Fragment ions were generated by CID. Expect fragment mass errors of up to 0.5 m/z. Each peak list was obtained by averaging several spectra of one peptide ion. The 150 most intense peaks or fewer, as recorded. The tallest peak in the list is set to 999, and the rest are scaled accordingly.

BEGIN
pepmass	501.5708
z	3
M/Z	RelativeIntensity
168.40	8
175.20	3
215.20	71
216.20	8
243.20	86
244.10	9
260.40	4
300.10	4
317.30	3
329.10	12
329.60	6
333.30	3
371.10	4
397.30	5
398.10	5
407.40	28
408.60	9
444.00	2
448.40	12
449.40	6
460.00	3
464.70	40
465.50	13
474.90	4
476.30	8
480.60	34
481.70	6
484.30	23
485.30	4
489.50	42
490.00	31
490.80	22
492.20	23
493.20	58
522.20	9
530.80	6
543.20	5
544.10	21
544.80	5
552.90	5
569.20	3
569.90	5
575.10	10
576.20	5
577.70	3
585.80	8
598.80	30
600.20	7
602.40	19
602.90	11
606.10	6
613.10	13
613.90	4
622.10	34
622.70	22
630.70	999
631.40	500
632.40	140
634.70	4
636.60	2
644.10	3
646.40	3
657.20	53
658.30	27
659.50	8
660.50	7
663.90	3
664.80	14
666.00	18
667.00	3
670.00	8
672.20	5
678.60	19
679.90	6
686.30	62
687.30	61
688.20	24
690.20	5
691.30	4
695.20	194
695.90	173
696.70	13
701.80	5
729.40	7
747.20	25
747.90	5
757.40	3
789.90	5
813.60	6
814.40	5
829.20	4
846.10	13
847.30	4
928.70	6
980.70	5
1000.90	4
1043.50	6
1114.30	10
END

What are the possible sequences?
IEGC[Carbamidomethyl]DDGVIM[Oxidation]HLK, probability 99%

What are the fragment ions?
215.20 -> a2, 243.20 -> b2 or y2-NH3, 407.40 -> y7++, 464.70 -> y8++, 544.10 -> y4, 630.70 -> y11++, 657.20 -> y5, 658.30 -> y5 isotope, 686.30 -> y12-H2O++, 695.20 -> y12++, 747.20 -> b7